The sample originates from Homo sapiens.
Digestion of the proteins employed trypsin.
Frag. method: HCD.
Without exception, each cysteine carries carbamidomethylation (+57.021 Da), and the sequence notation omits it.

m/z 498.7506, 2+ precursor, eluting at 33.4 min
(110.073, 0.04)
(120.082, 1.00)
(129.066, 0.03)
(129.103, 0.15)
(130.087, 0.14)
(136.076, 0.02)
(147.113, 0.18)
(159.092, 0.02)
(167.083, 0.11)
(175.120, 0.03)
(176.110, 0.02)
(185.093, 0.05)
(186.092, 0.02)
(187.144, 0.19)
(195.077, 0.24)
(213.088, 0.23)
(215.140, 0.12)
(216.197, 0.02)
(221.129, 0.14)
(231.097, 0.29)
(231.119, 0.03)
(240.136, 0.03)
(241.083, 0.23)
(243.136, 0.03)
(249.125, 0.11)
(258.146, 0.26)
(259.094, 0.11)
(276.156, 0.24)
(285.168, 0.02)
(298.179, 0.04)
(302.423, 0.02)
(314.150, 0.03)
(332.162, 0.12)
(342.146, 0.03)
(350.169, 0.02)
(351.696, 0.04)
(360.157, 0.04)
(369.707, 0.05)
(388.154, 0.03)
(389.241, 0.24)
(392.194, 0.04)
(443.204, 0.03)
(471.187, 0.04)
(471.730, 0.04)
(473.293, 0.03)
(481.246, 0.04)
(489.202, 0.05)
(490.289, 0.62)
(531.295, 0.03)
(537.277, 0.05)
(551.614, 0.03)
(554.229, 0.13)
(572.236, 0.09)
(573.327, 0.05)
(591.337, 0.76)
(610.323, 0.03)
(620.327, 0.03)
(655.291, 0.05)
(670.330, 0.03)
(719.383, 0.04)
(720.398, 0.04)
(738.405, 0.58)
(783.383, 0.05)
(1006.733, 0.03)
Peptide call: EEFTTLQ(deam)K (confident, 99%)
Precursor error: +5.5 ppm
Explained intensity: 73%
Order not shown by the fragments: none
Matched peaks: 120.08 immonium F | 591.34 y5 | 490.29 y4 | 738.41 y6 | 231.10 a2 | 258.15 y2-H2O | 276.16 y2 | 389.24 y3 | 241.08 b2-H2O | 187.14 internal-TL-CO | 147.11 y1 | 129.10 y1-H2O | 221.13 internal-FT-CO | 130.09 y1-NH3 | 215.14 internal-TL | 249.13 internal-FT | 259.09 b2 | 489.20 b4-H2O | 369.71 y6²⁺ | 573.33 y5-H2O | 720.40 y6-H2O | 388.15 b3-H2O | 243.14 internal-LQ(deam)